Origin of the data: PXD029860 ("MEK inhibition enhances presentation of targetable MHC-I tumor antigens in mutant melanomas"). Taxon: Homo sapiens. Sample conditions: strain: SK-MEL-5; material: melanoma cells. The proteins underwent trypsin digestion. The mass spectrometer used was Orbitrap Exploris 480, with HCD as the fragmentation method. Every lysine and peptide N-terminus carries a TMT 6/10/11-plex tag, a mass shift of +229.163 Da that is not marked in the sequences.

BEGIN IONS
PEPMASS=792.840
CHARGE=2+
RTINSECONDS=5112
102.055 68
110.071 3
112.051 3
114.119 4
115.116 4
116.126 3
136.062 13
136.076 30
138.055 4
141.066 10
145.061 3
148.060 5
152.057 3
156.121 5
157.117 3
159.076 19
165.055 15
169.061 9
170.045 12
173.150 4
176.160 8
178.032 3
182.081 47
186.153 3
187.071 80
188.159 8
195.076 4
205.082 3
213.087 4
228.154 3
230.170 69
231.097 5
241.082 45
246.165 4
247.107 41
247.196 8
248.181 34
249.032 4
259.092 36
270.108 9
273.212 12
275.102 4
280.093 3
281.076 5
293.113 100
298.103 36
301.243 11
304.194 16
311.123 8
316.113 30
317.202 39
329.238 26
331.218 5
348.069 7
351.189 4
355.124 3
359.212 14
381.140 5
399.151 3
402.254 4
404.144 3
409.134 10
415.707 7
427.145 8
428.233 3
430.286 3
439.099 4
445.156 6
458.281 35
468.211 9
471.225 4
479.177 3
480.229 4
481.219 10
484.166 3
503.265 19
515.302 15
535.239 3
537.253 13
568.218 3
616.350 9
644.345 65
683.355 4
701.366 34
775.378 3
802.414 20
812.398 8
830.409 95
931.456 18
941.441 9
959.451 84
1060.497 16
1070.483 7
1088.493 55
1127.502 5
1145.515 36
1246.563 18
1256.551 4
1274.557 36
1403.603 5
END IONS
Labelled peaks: y2-H2O 293.113, b6 830.409, b7 959.451, int. EG 187.071, tag ion 230.170, imm E 102.055, b4 644.345, b8 1088.493, y1 182.081, int. EE-H2O 241.082, int. EE 259.092, b10 1274.557, int. EGE-H2O 298.103, b9 1145.515, b2 458.281, b5 701.366, imm Y 136.076, int. EGE 316.113, b1 329.238, a6 802.414, int. EG-CO 159.076, a10 1246.563, a7 931.456, a8 1060.497, b3 515.302, a1 301.243, a4 616.350, b7-H2O 941.441, int. EG-H2O 169.061, b6-H2O 812.398, y2 311.123, b8-H2O 1070.483, int. EGEE 445.156, int. EE-CO 231.097, b11 1403.603, b9-H2O 1127.502, b10-H2O 1256.551, b5-H2O 683.355, a2 430.286, y4-H2O 479.177
Leading candidate: VEGEGEEEGEEY
Est. probability: 0.99
Alternative assignments: none
Modified residues: only the fixed ones
Molecular formula: C63[13C]4H98N13[15N]O30
Intensity explained: 73%
Bond coverage: 11 of 11
Neutral mass: 1583.665 Da